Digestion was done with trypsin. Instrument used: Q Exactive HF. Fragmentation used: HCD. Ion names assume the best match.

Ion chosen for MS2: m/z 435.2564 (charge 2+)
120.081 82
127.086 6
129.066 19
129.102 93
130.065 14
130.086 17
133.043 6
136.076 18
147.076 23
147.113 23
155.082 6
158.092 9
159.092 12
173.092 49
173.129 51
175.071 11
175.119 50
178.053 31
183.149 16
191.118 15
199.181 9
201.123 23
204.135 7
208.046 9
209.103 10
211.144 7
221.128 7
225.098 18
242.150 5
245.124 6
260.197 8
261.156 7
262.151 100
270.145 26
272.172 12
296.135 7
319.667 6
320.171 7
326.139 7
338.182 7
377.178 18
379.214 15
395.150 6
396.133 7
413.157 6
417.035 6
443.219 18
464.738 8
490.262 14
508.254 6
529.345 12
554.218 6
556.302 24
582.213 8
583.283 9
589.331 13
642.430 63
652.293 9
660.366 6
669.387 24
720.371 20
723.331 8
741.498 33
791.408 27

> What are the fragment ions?
y1 175.12; y3 443.22; y4 556.30; y5 669.39; b2 201.12; y1-NH3 158.09; y4-NH3^2 270.15; a2 173.13

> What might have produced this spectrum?
SLLIMHR (probable)

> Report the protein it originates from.
Amidophosphoribosyltransferase (PPAT, Q06203), residues 185 to 191.

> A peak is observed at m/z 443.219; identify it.
The peak at m/z 443.219 comes from y3, that is, the last 3 residues (MHR), charge 1+.

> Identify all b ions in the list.
b2.